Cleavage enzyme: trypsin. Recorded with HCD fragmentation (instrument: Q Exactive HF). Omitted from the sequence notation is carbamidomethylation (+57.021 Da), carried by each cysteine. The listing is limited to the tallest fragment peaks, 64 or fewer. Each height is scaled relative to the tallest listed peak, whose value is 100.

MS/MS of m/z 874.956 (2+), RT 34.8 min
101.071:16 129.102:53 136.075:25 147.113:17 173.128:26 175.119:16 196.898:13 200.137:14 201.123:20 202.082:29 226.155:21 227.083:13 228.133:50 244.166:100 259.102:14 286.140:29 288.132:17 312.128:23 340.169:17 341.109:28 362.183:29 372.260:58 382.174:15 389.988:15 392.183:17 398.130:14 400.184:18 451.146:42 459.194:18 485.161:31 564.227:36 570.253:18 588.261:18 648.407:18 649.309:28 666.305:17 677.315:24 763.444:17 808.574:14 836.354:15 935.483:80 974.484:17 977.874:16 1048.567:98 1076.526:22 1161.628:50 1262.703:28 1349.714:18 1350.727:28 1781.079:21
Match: GDLNSTIIGDDYIKPK (99%)
Molecular formula: C77H125N19O27 | Backbone bonds with an ion: 11 of 15 | Neutral mass: 1747.897 Da | Termini: one end was not made by the enzyme | Stretches of unproven order: G1-L3, G9-D10, Y12-I13
Peak annotations: 129.102: y1-H2O+; 136.075: imm Y; 147.113: y1+; 200.137: int. LN-CO; 202.082: int. NS; 226.155: y2-H2O+; 228.133: int. LN; 244.166: y2+; 286.140: b3+; 372.260: y3+; 382.174: b4-H2O+; 392.183: int. DYI; 400.184: b4+; 451.146: int. GDDY; 570.253: b6-H2O+; 588.261: b6+; 648.407: y5+; 763.444: y6+; 935.483: y8+; 1048.567: y9+; 1262.703: y11+